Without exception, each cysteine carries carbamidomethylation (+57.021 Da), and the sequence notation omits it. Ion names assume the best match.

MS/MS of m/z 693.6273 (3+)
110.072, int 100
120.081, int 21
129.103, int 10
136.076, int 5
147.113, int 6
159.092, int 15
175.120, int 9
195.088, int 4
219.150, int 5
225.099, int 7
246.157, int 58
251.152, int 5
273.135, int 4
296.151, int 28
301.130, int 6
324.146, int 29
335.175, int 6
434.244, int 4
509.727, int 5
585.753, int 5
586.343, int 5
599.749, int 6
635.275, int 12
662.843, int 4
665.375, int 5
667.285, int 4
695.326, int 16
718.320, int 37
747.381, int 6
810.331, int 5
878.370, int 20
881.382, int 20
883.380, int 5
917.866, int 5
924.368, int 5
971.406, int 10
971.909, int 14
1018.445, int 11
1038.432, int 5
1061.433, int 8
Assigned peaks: 175.120 y1 +R; 246.157 y2 +A; 718.320 y6; 881.382 y7 +Y; 1018.445 y8 +H; 509.727 y8^2; 635.275 y11^2 +GGH; 878.370 y16^2; 971.406 y17^2 +W; 324.146 b2 +HW; 810.331 b7; 924.368 b9 +GG; 1061.433 b10 +H; 599.749 b11^2 +H; 296.151 a2; 195.088 internal GH; 273.135 internal HY-CO; 301.130 internal HY; 110.072 immonium H; 136.076 immonium Y; 159.092 immonium W; 971.909 y17^2 iso1
Best candidate: HWGAGWDGGHHYPEMDAR - very high, 99%
Explained intensity: 77%
Protein's organism: Homo sapiens
Stretches of unproven order: G3-D7, P13-D16

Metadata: Sample origin: Homo sapiens. Recorded for this sample: material: cells; extract: HLA class I bound peptides (immunoprecipitation); fraction: SCX fraction 3. Fragmentation technique: HCD.